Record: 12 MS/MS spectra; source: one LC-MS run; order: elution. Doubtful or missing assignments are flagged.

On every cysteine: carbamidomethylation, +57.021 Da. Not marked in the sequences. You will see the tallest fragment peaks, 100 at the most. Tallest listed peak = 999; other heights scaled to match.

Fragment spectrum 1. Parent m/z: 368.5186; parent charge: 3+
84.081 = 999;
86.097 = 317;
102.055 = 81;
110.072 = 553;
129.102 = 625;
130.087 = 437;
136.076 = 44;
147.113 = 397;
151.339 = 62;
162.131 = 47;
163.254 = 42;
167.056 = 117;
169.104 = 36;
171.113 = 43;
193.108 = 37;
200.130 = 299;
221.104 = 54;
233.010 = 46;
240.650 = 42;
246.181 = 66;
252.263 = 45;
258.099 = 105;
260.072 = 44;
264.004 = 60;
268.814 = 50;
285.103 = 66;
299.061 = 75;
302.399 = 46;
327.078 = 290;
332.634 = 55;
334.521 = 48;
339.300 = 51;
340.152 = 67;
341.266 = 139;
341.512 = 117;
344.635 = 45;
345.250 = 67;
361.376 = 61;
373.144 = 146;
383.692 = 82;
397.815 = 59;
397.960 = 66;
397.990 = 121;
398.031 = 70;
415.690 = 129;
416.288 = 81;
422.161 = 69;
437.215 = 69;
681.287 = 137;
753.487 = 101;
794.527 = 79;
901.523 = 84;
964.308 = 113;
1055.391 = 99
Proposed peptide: M(ox)HHHEGLVK, high
Peak labels:
84.081 immonium K-NH3
86.097 immonium L/I
102.055 immonium E
110.072 immonium H
129.102 y1-H2O
130.087 y1-NH3
147.113 y1
221.104 b2-CH4SO
246.181 y2
285.103 b2
344.635 b5^2
373.144 b6^2
416.288 y4
422.161 b3
437.215 internal HEGL
681.287 b6-CH4SO

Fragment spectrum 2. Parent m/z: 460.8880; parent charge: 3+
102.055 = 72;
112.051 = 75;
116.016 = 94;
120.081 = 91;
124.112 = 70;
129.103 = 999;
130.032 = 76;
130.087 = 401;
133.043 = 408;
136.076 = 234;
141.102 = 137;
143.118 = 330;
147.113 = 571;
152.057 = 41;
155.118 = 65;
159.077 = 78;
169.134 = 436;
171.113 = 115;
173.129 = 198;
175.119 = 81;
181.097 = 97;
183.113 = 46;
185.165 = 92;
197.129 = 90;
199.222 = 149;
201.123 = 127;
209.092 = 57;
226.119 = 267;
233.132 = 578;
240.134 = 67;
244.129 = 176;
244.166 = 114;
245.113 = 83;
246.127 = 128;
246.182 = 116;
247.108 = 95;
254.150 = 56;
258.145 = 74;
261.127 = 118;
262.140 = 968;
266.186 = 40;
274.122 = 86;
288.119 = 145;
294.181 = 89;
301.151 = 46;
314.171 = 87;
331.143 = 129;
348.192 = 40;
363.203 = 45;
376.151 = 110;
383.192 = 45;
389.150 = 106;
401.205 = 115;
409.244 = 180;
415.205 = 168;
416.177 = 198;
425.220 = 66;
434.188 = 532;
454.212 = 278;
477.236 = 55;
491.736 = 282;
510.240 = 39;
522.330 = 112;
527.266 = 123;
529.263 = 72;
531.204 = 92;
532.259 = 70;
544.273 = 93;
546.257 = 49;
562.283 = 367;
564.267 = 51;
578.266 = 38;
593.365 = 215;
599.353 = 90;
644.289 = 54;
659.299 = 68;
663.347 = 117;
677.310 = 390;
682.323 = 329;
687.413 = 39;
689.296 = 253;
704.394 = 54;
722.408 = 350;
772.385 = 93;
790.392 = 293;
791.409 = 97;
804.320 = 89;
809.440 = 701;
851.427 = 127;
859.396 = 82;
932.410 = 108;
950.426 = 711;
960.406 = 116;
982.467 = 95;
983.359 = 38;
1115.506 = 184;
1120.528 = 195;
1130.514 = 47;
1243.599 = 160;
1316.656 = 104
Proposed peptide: M(ox)LGLCLDKGDDK, high
Peak labels:
129.103 y1-H2O
130.087 y1-NH3
133.043 immonium C(cam)
147.113 y1
197.129 b2-CH4SO
233.132 a2
244.129 y2-H2O
245.113 y2-NH3
254.150 b3-CH4SO
261.127 b2
262.140 y2
301.151 internal DKG
331.143 internal GLC
389.150 internal CLD
416.177 y4-H2O
434.188 y4
527.266 b5-CH4SO
532.259 y9^2
544.273 y5-H2O
562.283 y5
659.299 y6-H2O
677.310 y6
772.385 y7-H2O
790.392 y7
932.410 y8-H2O
950.426 y8
1120.528 y10
Probably co-isolated: LSEALYVK (2+), giving b2 201.123, y2 246.182, b4 401.205, y3 409.244, y4 522.330, y5 593.365, y6 722.408, y7 809.440

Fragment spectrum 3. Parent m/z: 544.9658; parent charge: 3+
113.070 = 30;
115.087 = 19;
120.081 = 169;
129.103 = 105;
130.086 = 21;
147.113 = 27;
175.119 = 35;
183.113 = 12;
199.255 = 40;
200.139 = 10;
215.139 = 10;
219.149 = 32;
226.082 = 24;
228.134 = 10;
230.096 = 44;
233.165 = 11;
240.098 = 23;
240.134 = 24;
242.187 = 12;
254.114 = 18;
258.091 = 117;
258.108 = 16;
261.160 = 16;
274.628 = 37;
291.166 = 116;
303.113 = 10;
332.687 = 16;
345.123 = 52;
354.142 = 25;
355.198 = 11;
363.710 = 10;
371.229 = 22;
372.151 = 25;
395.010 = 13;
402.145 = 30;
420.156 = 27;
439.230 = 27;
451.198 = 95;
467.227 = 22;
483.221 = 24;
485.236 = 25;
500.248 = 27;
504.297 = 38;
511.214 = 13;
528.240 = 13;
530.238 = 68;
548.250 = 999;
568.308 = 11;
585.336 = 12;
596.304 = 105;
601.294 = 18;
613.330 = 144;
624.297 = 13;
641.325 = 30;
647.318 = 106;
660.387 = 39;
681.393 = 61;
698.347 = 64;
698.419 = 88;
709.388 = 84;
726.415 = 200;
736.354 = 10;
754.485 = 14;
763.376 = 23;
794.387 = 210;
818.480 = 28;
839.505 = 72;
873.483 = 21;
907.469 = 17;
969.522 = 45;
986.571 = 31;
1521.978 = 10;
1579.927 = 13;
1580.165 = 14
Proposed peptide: IKEQNIIFVPCSGK, high
Peak labels:
120.081 immonium F
129.103 y1-H2O
130.086 y1-NH3
147.113 y1
200.139 internal NI-CO
228.134 internal NI
230.096 internal PC-CO
233.165 internal IF-CO
240.098 internal EQ-H2O
242.187 b2
258.091 internal PC
258.108 internal EQ
261.160 internal IF
274.628 y5^2
291.166 y3
345.123 internal PCS
354.142 internal EQN-H2O
355.198 b6-NH3^2
363.710 b6^2
371.229 b3
372.151 internal EQN
402.145 internal PCSG
451.198 y4
485.236 internal EQNI
500.248 internal KEQN
530.238 y5-H2O
548.250 y5
585.336 a5
596.304 b5-NH3
613.330 b5
647.318 y6
698.419 a6
709.388 b6-NH3
726.415 b6
794.387 y7
839.505 b7
907.469 y8
986.571 b8

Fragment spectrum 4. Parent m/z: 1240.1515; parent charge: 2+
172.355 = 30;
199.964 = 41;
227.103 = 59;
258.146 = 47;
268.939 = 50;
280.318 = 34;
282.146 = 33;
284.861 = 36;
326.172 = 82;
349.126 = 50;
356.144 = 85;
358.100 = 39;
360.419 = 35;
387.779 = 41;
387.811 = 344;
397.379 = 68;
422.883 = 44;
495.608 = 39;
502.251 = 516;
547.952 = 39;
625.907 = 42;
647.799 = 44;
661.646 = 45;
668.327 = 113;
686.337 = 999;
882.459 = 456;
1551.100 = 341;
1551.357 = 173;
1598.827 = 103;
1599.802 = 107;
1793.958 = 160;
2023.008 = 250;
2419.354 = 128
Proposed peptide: KISQPEVVETVQSTAPVPSPEEK, low
Peak labels:
227.103 internal PE
258.146 y2-H2O
282.146 internal PSP
326.172 internal PEV
356.144 internal PEE
502.251 y4
668.327 y6-H2O
686.337 y6
882.459 y8
1793.958 b17
2023.008 y19

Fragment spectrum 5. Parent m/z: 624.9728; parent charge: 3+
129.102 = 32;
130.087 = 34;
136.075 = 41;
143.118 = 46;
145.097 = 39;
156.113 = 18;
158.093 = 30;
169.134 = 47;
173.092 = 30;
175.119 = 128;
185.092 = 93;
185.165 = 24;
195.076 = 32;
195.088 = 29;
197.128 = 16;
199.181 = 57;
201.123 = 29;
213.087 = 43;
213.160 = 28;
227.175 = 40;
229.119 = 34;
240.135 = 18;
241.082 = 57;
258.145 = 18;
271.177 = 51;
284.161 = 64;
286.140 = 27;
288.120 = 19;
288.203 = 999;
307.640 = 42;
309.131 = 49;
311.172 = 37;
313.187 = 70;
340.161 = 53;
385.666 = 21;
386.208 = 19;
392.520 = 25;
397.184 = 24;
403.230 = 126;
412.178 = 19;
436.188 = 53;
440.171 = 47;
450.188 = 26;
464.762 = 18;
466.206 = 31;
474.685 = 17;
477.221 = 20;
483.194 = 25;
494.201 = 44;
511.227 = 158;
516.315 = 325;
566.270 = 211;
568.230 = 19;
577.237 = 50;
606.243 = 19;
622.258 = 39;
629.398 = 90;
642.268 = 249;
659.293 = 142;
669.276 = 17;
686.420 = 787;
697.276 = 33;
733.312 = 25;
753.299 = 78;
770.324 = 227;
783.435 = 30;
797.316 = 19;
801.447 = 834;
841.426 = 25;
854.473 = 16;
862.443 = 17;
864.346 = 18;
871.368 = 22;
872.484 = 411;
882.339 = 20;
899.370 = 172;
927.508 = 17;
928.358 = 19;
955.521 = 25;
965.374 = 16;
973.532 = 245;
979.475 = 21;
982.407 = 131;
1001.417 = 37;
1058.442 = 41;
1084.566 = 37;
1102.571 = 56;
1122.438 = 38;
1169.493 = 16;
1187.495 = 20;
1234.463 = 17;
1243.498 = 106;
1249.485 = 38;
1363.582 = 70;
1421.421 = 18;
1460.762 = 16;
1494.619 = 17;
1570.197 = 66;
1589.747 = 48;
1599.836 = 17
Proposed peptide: SPVLIIQGHMDM(ox)VCEK, fairly high
Peak labels:
129.102 y1-H2O
130.087 y1-NH3
185.092 b2
258.145 y2-H2O
284.161 b3
436.188 y3
464.762 b9-NH3^2
797.316 y6
928.358 y7
1001.417 y8-CH4SO
1058.442 y9-CH4SO
1122.438 y9
1363.582 y11
1589.747 y13

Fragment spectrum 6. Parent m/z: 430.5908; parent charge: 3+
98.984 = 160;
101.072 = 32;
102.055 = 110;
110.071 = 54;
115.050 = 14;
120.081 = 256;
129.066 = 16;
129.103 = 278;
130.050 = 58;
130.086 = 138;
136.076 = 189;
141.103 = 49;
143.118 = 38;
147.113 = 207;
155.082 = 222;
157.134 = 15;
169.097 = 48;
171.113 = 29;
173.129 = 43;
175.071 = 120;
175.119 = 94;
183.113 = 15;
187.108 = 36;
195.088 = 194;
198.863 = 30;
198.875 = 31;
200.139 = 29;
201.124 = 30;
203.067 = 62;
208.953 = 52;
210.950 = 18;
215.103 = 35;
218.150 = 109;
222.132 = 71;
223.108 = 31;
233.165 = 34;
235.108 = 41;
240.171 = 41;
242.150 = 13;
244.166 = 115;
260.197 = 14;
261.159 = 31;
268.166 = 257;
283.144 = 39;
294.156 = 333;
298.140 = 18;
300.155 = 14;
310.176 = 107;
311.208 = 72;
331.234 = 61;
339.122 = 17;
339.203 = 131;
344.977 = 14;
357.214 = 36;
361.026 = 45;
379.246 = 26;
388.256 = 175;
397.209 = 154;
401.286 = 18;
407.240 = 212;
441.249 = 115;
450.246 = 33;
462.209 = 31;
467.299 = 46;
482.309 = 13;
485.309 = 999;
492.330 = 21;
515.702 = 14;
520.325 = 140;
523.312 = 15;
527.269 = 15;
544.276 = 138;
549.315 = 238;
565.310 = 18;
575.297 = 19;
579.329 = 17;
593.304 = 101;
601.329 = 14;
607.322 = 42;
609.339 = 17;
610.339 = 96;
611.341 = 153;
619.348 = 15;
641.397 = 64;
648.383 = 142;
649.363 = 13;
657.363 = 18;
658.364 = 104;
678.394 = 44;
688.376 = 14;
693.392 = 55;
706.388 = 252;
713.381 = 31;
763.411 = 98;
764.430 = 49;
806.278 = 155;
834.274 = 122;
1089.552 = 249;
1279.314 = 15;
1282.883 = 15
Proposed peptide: GHVLLEGVPGLAK, high
Peak labels:
102.055 immonium E
110.071 immonium H
129.103 y1-H2O
130.086 y1-NH3
147.113 y1
195.088 b2
200.139 y2-H2O
201.124 y2-NH3
218.150 y2
242.150 internal GLA
268.166 internal PGL
294.156 b3
300.155 internal LEG
331.234 y3
339.203 internal PGLA
379.246 a4
388.256 y4
407.240 b4
485.309 y5
492.330 a5
520.325 b5
641.397 y7
649.363 b6
678.394 a7
688.376 b7-H2O
706.388 b7

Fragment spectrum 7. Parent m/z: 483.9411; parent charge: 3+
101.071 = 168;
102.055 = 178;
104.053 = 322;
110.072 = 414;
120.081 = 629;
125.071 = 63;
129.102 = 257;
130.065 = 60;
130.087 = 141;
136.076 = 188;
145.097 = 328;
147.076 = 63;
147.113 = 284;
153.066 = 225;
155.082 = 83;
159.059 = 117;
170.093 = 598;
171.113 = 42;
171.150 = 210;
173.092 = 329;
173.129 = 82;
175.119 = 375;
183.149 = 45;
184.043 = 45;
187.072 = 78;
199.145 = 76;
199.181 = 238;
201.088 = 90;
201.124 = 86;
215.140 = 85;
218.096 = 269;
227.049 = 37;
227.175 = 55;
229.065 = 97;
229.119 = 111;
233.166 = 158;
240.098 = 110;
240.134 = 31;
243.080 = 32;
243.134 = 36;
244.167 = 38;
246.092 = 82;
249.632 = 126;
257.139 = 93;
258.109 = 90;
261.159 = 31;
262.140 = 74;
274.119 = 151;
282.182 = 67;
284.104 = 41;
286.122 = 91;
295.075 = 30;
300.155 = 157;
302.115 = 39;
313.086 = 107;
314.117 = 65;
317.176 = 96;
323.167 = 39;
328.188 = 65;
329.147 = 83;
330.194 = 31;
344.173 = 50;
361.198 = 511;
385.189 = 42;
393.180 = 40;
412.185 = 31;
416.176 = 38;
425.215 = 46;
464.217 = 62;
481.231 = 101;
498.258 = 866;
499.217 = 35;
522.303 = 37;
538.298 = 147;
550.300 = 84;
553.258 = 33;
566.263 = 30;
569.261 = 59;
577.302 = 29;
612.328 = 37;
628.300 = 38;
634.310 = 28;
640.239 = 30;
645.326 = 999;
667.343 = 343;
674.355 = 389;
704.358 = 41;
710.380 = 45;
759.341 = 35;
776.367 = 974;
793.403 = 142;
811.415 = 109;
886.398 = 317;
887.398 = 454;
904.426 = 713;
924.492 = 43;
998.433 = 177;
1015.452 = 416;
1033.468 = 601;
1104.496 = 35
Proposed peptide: IIGELIHPIAMDK, fairly high
Peak labels:
102.055 immonium E
104.053 immonium M
110.072 immonium H
129.102 y1-H2O
130.087 y1-NH3
147.113 y1
199.181 a2
227.175 b2
262.140 y2
393.180 y3
464.217 y4
577.302 y5
612.328 y11^2
674.355 y6
793.403 y7-H2O
811.415 y7
924.492 y8
Probably co-isolated: NMTAEQMFHWR (3+), giving y1 175.119, b2 246.092, y2 361.198, y3 498.258, y4 645.326, y5 776.367, y6 904.426, y7 1033.468

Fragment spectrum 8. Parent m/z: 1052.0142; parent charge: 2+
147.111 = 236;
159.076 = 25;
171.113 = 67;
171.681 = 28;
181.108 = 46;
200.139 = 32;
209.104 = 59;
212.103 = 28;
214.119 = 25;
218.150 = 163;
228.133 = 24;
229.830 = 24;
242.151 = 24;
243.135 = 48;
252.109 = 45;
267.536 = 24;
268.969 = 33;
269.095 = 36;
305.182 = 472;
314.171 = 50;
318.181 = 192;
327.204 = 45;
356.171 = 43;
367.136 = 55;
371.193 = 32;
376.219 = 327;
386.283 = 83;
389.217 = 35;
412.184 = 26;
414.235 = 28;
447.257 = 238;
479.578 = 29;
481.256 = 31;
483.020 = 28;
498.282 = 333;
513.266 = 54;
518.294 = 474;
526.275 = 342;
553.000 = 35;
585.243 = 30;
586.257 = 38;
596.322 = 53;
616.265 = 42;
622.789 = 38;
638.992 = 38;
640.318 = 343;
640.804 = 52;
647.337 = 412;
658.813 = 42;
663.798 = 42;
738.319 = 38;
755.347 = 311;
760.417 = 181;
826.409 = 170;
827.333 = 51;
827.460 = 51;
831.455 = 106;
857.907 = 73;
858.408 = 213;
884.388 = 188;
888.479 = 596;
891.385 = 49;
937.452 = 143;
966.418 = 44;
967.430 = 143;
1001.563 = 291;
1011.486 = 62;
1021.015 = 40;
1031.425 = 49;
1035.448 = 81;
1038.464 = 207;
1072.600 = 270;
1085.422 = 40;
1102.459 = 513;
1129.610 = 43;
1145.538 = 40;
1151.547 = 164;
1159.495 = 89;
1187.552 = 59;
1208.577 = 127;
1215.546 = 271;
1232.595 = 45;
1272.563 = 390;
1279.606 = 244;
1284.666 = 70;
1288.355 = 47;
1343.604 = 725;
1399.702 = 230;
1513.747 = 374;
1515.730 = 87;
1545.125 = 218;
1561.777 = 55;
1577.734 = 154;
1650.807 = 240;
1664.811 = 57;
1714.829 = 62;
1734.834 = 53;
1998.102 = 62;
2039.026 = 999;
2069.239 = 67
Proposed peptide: GIFAHNDEM(ox)ALGAIEAAASAK, high
Peak labels:
147.111 y1
159.076 internal AS
171.113 b2
181.108 internal AH-CO
200.139 y2-H2O
209.104 internal AH
214.119 internal AAA
218.150 y2
242.151 internal ALG
243.135 internal IE
252.109 internal HN
305.182 y3
314.171 internal AIE
318.181 b3
356.171 internal FAH
367.136 internal HND
371.193 internal GAIE
376.219 y4
389.217 b4
447.257 y5
498.282 a5
518.294 y6
526.275 b5
640.318 b6
647.337 y7
663.798 b13-NH3^2
738.319 b7-NH3
755.347 b7
760.417 y8
831.455 y9
857.907 y17^2
884.388 b8
888.479 y10
967.430 b9-CH4SO
1001.563 y11
1031.425 b9
1038.464 b10-CH4SO
1072.600 y12
1102.459 b10
1151.547 b11-CH4SO
1187.552 a11
1208.577 b12-CH4SO
1215.546 b11
1272.563 b12
1279.606 b13-CH4SO
1343.604 b13
1399.702 y15-CH4SO
1513.747 y16-CH4SO
1577.734 y16
1650.807 y17-CH4SO
1734.834 b18-CH4SO

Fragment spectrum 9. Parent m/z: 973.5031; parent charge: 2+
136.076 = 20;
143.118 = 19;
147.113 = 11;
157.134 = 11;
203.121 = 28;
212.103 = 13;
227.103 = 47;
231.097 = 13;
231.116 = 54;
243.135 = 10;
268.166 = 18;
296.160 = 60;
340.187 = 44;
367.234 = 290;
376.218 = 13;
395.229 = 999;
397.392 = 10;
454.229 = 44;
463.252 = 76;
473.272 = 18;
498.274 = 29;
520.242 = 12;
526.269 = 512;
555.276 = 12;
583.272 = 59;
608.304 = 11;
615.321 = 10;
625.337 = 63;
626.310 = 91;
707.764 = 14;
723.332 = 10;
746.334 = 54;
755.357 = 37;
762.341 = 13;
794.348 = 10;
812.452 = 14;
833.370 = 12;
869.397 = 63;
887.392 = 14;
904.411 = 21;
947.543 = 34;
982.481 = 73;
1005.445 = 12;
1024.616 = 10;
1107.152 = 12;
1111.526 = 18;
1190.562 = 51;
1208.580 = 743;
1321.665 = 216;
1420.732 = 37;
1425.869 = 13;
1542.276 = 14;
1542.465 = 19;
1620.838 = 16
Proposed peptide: (pyro)-QIAVMVIPEINEYSATGK, high
Peak labels:
136.076 immonium Y
147.113 y1
203.121 internal VM-CO
227.103 internal PE
231.116 internal VM
243.135 internal EI
268.166 a3
296.160 b3
340.187 internal IPE
367.234 a4
376.218 y4
395.229 b4
454.229 internal PEIN
463.252 y5
498.274 a5
520.242 internal INEY
526.269 b5
583.272 internal PEINE
625.337 b6
626.310 y6
746.334 internal PEINEY
755.357 y7
869.397 y8
982.481 y9
1111.526 y10
1190.562 y11-H2O
1208.580 y11
1321.665 y12
1420.732 y13

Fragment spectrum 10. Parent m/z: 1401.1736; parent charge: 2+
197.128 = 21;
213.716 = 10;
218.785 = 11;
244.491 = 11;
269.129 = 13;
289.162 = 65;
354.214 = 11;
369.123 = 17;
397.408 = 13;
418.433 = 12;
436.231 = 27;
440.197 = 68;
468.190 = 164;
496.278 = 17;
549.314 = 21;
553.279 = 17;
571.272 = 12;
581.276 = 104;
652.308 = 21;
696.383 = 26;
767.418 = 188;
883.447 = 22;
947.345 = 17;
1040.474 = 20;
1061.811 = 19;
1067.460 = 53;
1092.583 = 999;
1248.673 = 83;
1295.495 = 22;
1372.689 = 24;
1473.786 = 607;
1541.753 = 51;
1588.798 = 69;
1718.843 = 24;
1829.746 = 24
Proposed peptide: QCPVIADNWEDPQGVPIDAFLFGGR, fairly high
Peak labels:
197.128 internal PV
289.162 y3
369.123 b3-NH3
436.231 y4
468.190 b4-NH3
496.278 internal PVIAD
549.314 y5
581.276 b5-NH3
652.308 b6-NH3
696.383 y6
767.418 y7
1067.460 b9-NH3
1092.583 y10
1248.673 y12
1473.786 y14
1588.798 y15

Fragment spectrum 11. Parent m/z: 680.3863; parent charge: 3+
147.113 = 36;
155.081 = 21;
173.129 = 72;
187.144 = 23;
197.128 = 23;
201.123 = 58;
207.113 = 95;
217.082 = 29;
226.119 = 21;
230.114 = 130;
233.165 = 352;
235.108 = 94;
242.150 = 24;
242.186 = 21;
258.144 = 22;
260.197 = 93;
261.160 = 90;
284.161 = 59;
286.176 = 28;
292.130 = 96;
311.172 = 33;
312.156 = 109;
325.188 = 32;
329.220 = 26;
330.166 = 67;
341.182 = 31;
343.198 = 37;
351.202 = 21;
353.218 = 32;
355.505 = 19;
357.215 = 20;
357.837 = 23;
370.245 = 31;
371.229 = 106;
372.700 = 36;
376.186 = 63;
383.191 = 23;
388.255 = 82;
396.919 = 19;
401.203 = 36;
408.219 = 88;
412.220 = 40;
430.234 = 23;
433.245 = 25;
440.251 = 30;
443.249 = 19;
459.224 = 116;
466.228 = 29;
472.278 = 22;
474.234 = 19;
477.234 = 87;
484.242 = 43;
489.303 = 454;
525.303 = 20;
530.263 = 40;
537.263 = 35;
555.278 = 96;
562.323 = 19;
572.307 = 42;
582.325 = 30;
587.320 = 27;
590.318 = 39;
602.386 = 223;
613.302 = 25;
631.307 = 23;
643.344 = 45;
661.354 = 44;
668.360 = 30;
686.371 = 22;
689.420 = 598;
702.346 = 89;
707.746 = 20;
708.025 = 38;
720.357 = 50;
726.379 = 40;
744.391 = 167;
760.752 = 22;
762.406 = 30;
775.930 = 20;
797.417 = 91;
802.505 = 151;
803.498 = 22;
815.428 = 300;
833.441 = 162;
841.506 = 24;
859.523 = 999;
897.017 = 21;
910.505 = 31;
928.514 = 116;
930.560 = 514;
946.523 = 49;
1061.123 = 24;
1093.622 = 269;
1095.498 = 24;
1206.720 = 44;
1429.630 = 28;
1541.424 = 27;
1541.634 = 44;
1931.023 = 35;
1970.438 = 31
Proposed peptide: FIDTIATAIYAGLSITQLK, high
Peak labels:
147.113 y1
173.129 internal LS-CO
201.123 internal LS
207.113 internal YA-CO
217.082 internal DT
230.114 internal TQ
233.165 a2
235.108 internal YA
242.150 internal QL
242.186 y2-H2O
258.144 internal GLS
260.197 y2
261.160 b2
286.176 internal TIA
292.130 internal YAG
312.156 internal IDT-H2O
325.188 internal ITQ-H2O
330.166 internal IDT
343.198 internal ITQ
357.215 internal IATA
370.245 y3-H2O
371.229 y3-NH3
376.186 b3
388.255 y3
401.203 internal DTIA
443.249 internal IDTI
459.224 b4-H2O
472.278 y4-NH3
477.234 b4
489.303 y4
562.323 a5
572.307 b5-H2O
590.318 b5
602.386 y5
643.344 b6-H2O
661.354 b6
689.420 y6
744.391 b7-H2O
762.406 b7
802.505 y7
815.428 b8-H2O
833.441 b8
859.523 y8
928.514 b9-H2O
930.560 y9
946.523 b9
1093.622 y10
1206.720 y11

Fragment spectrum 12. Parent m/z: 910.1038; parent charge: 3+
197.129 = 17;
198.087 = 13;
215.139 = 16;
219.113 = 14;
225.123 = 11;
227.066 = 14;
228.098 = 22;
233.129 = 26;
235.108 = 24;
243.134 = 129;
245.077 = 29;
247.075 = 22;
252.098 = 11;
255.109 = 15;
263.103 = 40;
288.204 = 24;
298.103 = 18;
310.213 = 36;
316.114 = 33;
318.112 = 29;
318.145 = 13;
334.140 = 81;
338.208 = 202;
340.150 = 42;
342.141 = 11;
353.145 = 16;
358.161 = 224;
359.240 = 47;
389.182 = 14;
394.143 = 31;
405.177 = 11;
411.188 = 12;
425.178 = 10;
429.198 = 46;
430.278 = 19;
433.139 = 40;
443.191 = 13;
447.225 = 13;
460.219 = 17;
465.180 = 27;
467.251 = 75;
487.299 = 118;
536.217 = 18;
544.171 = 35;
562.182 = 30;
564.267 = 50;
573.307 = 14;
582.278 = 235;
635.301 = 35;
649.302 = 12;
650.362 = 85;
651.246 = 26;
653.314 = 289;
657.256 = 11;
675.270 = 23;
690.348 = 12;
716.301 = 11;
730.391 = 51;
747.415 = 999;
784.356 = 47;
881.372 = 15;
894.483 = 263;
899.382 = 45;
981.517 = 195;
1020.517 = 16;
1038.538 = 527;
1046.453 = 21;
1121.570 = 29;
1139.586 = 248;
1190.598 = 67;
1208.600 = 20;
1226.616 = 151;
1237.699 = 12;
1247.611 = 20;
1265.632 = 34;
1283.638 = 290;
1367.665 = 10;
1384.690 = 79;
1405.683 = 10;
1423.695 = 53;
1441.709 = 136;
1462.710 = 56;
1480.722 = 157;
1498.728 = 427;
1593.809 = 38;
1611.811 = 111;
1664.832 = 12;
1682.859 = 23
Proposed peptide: (pyro)-QILEDAMDFALGGTGSTGSFPYGAALR, high
Peak labels:
197.129 a2
215.139 internal LE-CO
219.113 internal FA
225.123 b2
227.066 internal ED-H2O
235.108 internal SF
243.134 internal LE
245.077 internal ED
247.075 internal MD
263.103 internal DF
288.204 y2
298.103 internal EDA-H2O
310.213 a3
316.114 internal EDA
318.112 internal DAM
318.145 internal PYG
334.140 internal DFA
338.208 b3
340.150 internal LED-H2O
358.161 internal LED
359.240 y3
389.182 internal GSFP
394.143 internal MDF
429.198 internal LEDA
430.278 y4
433.139 internal DAMD
447.225 internal DFAL
460.219 internal PYGAA
465.180 internal AMDF
467.251 b4
487.299 y5
564.267 b5-H2O
573.307 internal PYGAAL
582.278 b5
635.301 b6-H2O
650.362 y6
653.314 b6
730.391 y7-NH3
747.415 y7
784.356 b7
881.372 b8-H2O
894.483 y8
899.382 b8
981.517 y9
1038.538 y10
1046.453 b9
1121.570 y11-H2O
1139.586 y11
1208.600 y12-H2O
1226.616 y12
1265.632 y13-H2O
1283.638 y13
1367.665 y14-NH3
1384.690 y14
1423.695 y15-H2O
1441.709 y15
1480.722 y16-H2O
1498.728 y16
1593.809 y17-H2O
1611.811 y17
1664.832 y18-H2O
1682.859 y18

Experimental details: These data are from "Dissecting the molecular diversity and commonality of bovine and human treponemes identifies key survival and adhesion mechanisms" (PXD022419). Sample conditions: organism: Treponema phagedenis; material: cell pellet. enzyme=trypsin. Instrument: Q Exactive.